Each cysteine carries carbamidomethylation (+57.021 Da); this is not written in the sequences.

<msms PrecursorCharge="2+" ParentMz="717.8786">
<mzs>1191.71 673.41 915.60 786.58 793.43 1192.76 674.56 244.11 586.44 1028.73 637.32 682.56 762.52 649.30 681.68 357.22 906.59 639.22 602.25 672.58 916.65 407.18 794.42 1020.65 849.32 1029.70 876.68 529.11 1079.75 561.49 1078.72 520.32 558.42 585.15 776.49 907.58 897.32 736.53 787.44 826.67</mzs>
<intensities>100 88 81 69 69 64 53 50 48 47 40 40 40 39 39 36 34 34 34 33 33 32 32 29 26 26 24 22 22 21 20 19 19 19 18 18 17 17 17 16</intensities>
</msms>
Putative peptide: DQYLEISTQLPK, probability 99%
Elemental formula: C64H103N15O22; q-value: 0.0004; Observed mass: 1433.743 Da
Peak labels: y3 at 357.22 | y5 at 586.44 | y6 at 673.41 | y7 at 786.58 | y8 at 915.60 | y9 at 1028.73 | y10 at 1191.71 | b3 at 407.18 | b4 at 520.32 | b5 at 649.30 | b6 at 762.52 | b7 at 849.32 | b9 at 1078.72 | y2 or b2 at 244.11 | y7 isotope at 787.44 | y8 isotope at 916.65 | y9 isotope at 1029.70 | y10 isotope at 1192.76

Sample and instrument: Taxonomy: Populus tremula x Populus alba. Recorded for this sample: strain: INRA 717-1B4; material: leaf; extract: chitin bead affinity pull-down, SDS-PAGE gel slice in-gel tryptic digest. The proteins had been digested by trypsin. The mass spectrometer was LTQ Orbitrap Velos. Fragments were measured at unit resolution, so match them within 0.5 m/z.